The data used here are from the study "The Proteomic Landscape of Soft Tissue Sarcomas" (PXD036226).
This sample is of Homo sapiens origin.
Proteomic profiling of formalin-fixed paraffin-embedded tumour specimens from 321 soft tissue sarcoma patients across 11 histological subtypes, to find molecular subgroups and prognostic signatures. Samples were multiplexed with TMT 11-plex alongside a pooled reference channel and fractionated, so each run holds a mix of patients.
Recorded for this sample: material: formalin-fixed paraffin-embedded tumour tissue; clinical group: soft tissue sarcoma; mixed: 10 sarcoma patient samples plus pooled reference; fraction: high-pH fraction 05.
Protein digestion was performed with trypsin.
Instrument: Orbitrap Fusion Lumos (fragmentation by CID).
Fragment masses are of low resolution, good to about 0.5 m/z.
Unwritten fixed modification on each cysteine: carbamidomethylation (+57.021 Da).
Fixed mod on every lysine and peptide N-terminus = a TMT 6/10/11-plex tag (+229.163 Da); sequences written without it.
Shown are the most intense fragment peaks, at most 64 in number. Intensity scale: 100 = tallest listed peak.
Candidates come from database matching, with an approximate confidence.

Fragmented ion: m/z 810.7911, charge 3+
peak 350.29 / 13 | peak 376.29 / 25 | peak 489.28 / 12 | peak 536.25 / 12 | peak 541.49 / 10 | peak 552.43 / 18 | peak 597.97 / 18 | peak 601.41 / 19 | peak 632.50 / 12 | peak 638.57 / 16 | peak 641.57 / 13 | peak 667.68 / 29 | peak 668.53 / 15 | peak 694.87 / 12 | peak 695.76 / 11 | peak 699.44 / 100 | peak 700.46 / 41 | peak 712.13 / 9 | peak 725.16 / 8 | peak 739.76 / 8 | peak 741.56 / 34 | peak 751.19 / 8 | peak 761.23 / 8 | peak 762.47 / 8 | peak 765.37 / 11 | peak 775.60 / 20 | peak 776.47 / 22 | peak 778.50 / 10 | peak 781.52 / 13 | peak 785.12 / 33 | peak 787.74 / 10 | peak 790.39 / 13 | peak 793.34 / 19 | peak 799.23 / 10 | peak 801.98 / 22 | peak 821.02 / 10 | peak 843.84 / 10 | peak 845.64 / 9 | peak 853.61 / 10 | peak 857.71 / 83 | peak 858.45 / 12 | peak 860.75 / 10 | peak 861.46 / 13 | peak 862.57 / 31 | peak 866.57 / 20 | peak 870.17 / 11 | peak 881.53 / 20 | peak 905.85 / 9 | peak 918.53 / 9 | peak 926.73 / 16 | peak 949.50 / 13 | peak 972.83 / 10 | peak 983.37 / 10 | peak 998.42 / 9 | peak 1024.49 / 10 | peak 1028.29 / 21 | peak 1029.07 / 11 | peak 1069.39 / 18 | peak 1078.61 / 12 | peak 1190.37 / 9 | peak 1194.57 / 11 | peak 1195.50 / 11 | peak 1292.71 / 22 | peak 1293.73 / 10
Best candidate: DLGQFYAGLSAESYPIIK (prob. 0.99)
PTMs: only the fixed ones
Calculated monoisotopic mass: 2429.3248 Da
Intensity explained: 49%
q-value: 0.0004
From protein: EPM2A-interacting protein 1 (EPM2AIP1, Q7L775)
Position in protein: 524-541
Residues whose order the peaks leave open: D1-F5, G8-L9, P15-I16
Peaks accounted for:
* 376.29 = y1
* 489.28 = y2
* 699.44 = y4
* 350.29 = y4++
* 862.57 = y5
* 949.50 = y6
* 1078.61 = y7
* 739.76 = y12++
* 821.02 = y13++
* 790.39 = b5
* 1024.49 = b7
* 1194.57 = b9
* 597.97 = b9++
* 641.57 = b10++
* 741.56 = b12++
* 785.12 = b13++
* 866.57 = b14++
* 1028.29 = b17++
* 632.50 = b10-H2O++
* 857.71 = b14-H2O++
* 700.46 = y4 isotope